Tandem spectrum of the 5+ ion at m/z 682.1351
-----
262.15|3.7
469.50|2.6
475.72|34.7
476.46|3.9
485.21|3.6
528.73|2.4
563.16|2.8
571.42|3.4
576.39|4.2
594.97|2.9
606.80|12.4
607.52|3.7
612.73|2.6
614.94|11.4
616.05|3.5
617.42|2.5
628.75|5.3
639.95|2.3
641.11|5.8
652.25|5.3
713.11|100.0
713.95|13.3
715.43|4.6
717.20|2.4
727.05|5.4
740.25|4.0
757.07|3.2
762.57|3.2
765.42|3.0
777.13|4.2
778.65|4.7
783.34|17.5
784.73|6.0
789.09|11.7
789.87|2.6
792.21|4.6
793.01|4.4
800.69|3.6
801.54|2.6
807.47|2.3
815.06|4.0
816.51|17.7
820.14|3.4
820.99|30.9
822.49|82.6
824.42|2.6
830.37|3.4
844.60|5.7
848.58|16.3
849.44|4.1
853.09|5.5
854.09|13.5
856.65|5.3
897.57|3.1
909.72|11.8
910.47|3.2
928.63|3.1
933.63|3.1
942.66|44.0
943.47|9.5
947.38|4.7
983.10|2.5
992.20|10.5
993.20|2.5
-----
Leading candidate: LES[+27.9949]EETMVLEAHDAQGDVPVTVTVHDFPGKK [low, 50%] / [+27.9949]-LESEETMVLEAHDAQGDVPVTVTVHDFPGKK [very low, 25%] / LESEET[+27.9949]MVLEAHDAQGDVPVTVTVHDFPGKK [very low, 10%]
Protein's organism: Homo sapiens
Neutral mass: 3405.639 Da
Assigned peaks, taking the likeliest candidate: y5 = 576.39; y11^2+ = 614.94; y13^2+ = 713.11; y16^2+ = 848.58; y23^3+ = 820.99; y24^3+ = 854.09; b6 = 717.20; b8 = 947.38; b17^2+ = 942.66; b18^2+ = 992.20; b7-18 = 830.37; y22^3+ or b14-18^2+ = 783.34

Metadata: The sample was prepared from Homo sapiens. Peptides were produced with trypsin as the protease. These are CID spectra acquired on LTQ Orbitrap Velos. Fragment m/z values are accurate only to about 0.5.